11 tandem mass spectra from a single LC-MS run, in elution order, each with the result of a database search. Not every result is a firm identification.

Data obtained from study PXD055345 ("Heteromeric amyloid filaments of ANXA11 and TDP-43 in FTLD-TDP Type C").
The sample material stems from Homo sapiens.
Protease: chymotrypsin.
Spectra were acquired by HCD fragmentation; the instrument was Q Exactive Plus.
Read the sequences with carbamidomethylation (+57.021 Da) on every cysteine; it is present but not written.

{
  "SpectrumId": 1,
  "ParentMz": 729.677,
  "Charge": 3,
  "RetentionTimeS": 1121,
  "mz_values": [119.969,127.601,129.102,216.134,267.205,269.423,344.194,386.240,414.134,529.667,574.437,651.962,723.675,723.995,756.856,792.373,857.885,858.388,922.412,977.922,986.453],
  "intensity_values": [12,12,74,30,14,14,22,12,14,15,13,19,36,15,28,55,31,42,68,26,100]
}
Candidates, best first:
  SKQEMASASSSQR(me2)GRSGSGNF (very low)
  SKQEMASASSSQRGR(me2)SGSGNF (very low)
The doubt is over which residue is modified.
Matched peaks, taking the likeliest candidate: b2 (216.134) | b3 (344.194) | parent-H2O+++ (723.675) | parent-NH3+++ (723.995) | y15++ (756.856) | y16++ (792.373) | y17++ (857.885) | y17++ iso1 (858.388) | y18++ (922.412) | y19-NH3++ (977.922) | y19++ (986.453)

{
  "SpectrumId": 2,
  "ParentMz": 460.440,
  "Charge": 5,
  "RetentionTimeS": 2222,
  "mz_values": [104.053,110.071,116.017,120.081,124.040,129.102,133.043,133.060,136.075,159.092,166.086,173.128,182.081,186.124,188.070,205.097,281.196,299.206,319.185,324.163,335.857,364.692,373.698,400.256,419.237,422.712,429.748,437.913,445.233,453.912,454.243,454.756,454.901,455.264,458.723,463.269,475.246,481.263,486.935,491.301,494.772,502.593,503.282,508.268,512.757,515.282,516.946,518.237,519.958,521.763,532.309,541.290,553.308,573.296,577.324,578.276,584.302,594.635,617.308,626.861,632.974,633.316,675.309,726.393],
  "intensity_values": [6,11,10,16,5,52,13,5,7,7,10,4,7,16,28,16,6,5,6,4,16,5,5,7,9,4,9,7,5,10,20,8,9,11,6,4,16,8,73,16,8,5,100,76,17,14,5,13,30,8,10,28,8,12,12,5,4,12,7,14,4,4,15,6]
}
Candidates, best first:
  GKLTDCVVM(ox)RDPASKRSRGF as its M+2 isotope (high)
Mods: oxidation on M9; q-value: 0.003
Matched peaks: imm(M) (104.053) | imm(F) (120.081) | imm(C(cam)) (133.043) | y1 (166.086) | b2 (186.124) | y2-H2O (205.097) | b3-H2O (281.196) | b3 (299.206) | y9+++ (335.857) | b4 (400.256) | y7++ (419.237) | y8++ (454.756) | y12+++ (475.246) | y9-NH3++ (494.772) | y9++ (503.282) | y13+++ (508.268) | b5 (515.282) | internal VM(ox)RD (518.237) | y14+++ (541.290) | y15+++ (594.635) | y16+++ (632.974) | b6 (675.309)

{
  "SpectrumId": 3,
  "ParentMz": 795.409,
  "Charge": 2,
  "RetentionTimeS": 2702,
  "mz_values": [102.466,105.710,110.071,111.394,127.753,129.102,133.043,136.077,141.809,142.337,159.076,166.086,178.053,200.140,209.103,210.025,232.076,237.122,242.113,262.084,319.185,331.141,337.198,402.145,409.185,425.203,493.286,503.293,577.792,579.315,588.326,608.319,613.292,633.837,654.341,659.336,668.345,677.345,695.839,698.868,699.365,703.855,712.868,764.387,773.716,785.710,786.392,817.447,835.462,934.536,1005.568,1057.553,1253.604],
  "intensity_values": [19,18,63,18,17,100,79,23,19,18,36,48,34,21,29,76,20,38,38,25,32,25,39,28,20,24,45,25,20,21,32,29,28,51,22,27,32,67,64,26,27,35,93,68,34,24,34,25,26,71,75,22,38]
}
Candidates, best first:
  KAHGVDKVVACTSAF (high)
Mods: only the fixed ones; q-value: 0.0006
Matched peaks: imm(H) (110.071) | imm(C(cam)) (133.043) | internal SA (159.076) | y1 (166.086) | b2 (200.140) | internal AH (209.103) | internal AC (232.076) | y2 (237.122) | internal CT (262.084) | b3-H2O (319.185) | internal VAC (331.141) | b3 (337.198) | internal HGVD (409.185) | y4 (425.203) | b5 (493.286) | b10++ (503.293) | b6 (608.319) | b12++ (633.837) | b13-H2O++ (668.345) | b13++ (677.345) | y13++ (695.839) | b14-H2O++ (703.855) | b14++ (712.868) | parent-H2O++ (786.392) | b8 (835.462) | b9 (934.536) | b10 (1005.568) | y12 (1253.604)

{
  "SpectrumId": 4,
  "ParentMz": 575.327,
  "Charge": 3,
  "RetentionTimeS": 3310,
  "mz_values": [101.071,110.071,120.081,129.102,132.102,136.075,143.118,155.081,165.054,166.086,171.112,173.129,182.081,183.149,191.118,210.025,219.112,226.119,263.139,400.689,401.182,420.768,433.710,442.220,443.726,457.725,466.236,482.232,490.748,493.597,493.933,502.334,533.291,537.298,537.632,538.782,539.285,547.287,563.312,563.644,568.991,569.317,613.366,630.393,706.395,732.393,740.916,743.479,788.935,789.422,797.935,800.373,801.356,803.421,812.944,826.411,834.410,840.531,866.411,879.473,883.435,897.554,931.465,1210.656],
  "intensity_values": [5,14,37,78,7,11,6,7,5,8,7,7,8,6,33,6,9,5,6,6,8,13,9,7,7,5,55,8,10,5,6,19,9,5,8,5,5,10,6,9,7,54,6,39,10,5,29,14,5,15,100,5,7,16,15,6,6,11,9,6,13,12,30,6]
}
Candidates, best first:
  KNNRPSEGPLQTRLL as its M+1 isotope (high)
Mods: none; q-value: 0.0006
Matched peaks: imm(Q) (101.071) | y1 (132.102) | internal GP (155.081) | b2-NH3 (226.119) | y7++ (420.768) | b8-NH3++ (433.710) | b8++ (442.220) | b9-NH3++ (482.232) | b9++ (490.748) | y4 (502.334) | b10-NH3++ (538.782) | b10-NH3++ iso1 (539.285) | b10++ (547.287) | parent-H2O+++ (568.991) | parent-NH3+++ (569.317) | y5-NH3 (613.366) | y5 (630.393) | y13-NH3++ (732.393) | y13++ (740.916) | y6 (743.479) | y14-H2O++ (788.935) | y14-NH3++ (789.422) | y14++ (797.935) | b7 (826.411) | y7 (840.531) | b8-NH3 (866.411) | b8 (883.435) | y8 (897.554)

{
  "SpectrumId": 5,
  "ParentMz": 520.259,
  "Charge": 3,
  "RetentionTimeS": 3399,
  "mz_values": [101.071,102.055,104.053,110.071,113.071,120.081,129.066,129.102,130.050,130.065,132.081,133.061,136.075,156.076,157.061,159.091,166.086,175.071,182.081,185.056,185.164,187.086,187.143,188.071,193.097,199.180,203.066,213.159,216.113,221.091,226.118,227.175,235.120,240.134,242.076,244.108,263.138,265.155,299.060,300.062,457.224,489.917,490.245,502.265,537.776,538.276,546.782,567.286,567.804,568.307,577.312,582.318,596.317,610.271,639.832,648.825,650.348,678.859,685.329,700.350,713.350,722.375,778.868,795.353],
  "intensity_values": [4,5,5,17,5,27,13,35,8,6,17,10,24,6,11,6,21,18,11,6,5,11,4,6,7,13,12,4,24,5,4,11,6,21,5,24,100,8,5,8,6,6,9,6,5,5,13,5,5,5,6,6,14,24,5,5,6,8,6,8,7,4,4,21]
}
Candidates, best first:
  DSGYEVHHQKLVF (fairly high)
Mods: none; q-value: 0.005
Matched peaks: imm(Q) (101.071) | imm(E) (102.055) | imm(H) (110.071) | imm(F) (120.081) | imm(Y) (136.075) | y1 (166.086) | a2 (175.071) | b2-H2O (185.056) | b2 (203.066) | b3-H2O (242.076) | y2 (265.155) | y10++ (650.348) | y11++ (678.859) | y12++ (722.375)

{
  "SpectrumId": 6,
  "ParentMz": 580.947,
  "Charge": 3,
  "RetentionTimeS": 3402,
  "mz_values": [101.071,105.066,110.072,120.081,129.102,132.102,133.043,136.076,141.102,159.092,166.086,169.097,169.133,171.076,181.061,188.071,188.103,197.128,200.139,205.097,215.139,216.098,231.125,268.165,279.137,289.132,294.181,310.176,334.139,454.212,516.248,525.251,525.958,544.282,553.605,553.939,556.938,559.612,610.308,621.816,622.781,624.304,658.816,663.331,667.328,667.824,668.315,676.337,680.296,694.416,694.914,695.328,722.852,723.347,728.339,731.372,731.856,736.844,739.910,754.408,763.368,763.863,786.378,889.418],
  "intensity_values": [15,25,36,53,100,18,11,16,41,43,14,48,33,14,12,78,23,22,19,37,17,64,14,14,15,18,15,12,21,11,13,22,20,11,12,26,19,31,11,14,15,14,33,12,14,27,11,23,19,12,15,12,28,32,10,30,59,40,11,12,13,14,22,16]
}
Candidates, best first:
  APVLDCHTAHIACKF as its M+1 isotope (fairly high)
Mods: only the fixed ones; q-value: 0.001
Matched peaks: imm(H) (110.072) | imm(F) (120.081) | imm(C(cam)) (133.043) | a2 (141.102) | y1 (166.086) | b2 (169.097) | b3 (268.165) | y2 (294.181) | y3 (454.212) | y4 (525.251) | y14+++ (556.938) | y10++ (622.781) | y11++ (680.296) | y12-NH3++ (728.339) | y12++ (736.844) | y13++ (786.378)

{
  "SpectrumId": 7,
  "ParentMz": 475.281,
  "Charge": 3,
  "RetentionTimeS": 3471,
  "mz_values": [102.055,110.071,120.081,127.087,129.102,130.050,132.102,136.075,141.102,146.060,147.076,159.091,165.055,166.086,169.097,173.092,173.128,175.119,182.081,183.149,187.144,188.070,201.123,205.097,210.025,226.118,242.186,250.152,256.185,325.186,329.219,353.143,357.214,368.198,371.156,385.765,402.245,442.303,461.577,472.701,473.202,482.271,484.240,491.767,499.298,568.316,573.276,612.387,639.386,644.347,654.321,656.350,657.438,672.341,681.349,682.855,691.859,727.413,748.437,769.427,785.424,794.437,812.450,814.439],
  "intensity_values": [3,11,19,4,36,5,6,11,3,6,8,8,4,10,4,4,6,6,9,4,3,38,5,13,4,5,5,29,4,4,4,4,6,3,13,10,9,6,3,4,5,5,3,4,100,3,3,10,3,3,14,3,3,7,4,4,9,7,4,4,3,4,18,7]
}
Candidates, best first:
  IKSIPASDLPQVR (high)
Mods: none; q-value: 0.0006
Matched peaks: y1 (175.119) | b2 (242.186) | y4++ (250.152) | internal PQV (325.186) | b3 (329.219) | internal PASD (371.156) | y3 (402.245) | b4 (442.303) | y4-NH3 (482.271) | internal PASDL (484.240) | y9++ (491.767) | y4 (499.298) | y5 (612.387) | y6 (727.413) | b8-H2O (794.437) | b8 (812.450) | y7 (814.439)

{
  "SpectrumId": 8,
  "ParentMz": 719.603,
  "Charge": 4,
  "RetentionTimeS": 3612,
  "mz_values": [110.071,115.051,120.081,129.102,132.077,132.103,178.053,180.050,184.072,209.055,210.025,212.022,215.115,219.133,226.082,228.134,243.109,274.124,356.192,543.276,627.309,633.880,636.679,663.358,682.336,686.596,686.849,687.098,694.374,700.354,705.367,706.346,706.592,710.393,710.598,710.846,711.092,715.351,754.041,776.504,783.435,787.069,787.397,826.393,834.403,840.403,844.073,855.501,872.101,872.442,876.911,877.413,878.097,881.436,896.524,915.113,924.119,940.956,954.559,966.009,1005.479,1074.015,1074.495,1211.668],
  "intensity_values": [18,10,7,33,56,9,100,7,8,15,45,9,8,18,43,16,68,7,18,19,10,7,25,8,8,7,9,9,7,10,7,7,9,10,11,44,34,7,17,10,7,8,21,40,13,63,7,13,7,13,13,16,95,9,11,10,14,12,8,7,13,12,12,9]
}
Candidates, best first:
  NQLCVLHEKTPVSDRVTKCCTESL as its M+1 isotope (high)
Mods: only the fixed ones; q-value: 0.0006
Matched peaks: imm(H) (110.071) | y1 (132.103) | a2 (215.115) | y2 (219.133) | b2-NH3 (226.082) | b2 (243.109) | b3 (356.192) | y10++ (627.309) | y19+++ (754.041) | y20+++ (787.069) | y20+++ iso1 (787.397) | y14++ (826.393) | y21+++ (840.403) | y15++ (876.911) | y15++ iso1 (877.413) | y22+++ (878.097) | b23+++ (915.113) | y16++ (940.956) | y17++ (1005.479) | y18++ (1074.015)

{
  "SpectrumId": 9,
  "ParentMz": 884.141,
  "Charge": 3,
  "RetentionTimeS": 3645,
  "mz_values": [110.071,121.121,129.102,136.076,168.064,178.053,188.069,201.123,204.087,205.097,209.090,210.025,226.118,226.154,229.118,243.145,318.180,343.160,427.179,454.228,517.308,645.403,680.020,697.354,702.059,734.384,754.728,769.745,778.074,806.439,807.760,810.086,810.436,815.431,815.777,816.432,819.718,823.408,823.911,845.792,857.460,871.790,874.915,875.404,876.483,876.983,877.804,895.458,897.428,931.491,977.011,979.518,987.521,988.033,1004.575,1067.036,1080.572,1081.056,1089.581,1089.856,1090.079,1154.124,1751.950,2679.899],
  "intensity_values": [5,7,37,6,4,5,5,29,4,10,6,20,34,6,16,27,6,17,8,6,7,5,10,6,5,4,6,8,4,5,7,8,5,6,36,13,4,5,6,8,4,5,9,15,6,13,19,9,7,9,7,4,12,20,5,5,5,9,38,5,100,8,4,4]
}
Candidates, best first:
  DLNKPEAEPKEISGHTSGIKKALW as its M+2 isotope (fairly high)
Mods: none; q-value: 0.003
Matched peaks: imm(H) (110.071) | a2 (201.123) | y1 (205.097) | b2 (229.118) | y2 (318.180) | b3 (343.160) | internal PEAE (427.179) | b4-NH3 (454.228) | y4 (517.308) | y5 (645.403) | b6 (697.354) | b15++ (823.408) | b15++ iso1 (823.911) | y16++ (876.483) | y16++ iso1 (876.983) | parent-NH3+++ (877.804) | b8 (897.428) | y20-H2O++ (1080.572) | y20-NH3++ (1081.056) | y20++ (1089.581) | y20++ iso1 (1090.079) | y16 (1751.950)

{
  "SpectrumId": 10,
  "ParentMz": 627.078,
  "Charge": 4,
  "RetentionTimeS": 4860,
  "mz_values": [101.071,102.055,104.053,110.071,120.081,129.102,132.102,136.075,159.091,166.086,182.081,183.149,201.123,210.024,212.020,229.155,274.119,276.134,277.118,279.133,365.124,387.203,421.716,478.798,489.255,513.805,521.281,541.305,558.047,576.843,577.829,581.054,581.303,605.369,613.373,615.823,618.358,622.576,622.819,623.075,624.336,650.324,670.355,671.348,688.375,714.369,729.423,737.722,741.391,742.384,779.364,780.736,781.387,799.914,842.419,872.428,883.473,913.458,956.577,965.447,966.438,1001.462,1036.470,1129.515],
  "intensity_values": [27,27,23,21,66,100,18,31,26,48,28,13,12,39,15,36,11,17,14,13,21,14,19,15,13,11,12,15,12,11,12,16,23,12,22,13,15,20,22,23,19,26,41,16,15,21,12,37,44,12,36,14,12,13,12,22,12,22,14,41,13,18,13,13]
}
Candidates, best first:
  ARALEEAMEQKAELERLNKQF as its M+1 isotope (fairly high)
Mods: none; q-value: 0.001
Matched peaks: imm(Q) (101.071) | imm(E) (102.055) | imm(M) (104.053) | imm(F) (120.081) | y1 (166.086) | y2-H2O (276.134) | y2-NH3 (277.118) | b5 (541.305) | y10-NH3++ (615.823) | parent-NH3++++ (622.576) | y10++ (624.336) | b6 (670.355) | y11++ (688.375) | b19+++ (737.722) | b7 (741.391) | b8 (872.428) | b9 (1001.462) | b10 (1129.515)

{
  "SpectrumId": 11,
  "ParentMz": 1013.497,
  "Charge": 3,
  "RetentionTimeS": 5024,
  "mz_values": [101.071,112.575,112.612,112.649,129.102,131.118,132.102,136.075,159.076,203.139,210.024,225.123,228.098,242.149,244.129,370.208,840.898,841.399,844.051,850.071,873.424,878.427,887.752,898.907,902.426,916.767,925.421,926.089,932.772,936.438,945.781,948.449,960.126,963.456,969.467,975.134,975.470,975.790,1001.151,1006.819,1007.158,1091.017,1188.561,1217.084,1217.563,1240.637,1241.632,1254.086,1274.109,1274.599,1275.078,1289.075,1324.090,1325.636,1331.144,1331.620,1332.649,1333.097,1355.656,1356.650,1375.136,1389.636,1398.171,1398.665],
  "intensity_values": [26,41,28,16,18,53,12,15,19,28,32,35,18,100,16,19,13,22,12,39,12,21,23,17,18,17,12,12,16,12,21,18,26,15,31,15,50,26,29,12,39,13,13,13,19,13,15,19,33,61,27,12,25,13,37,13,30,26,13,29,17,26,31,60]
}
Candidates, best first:
  LQQCQVVRLDDCGLTEARCKDISSAL as its M+3 isotope (low)
Matched peaks: imm(Q) (101.071) | y1 (132.102) | y2 (203.139) | b2-NH3 (225.123) | b2 (242.149) | b3 (370.208) | y15++ (840.898) | y15++ iso1 (841.399) | parent-NH3+++ (1006.819) | parent-NH3+++ iso1 (1007.158) | b10 (1240.637) | b10 iso1 (1241.632) | y12-H2O (1332.649) | b11 (1355.656) | b11 iso1 (1356.650)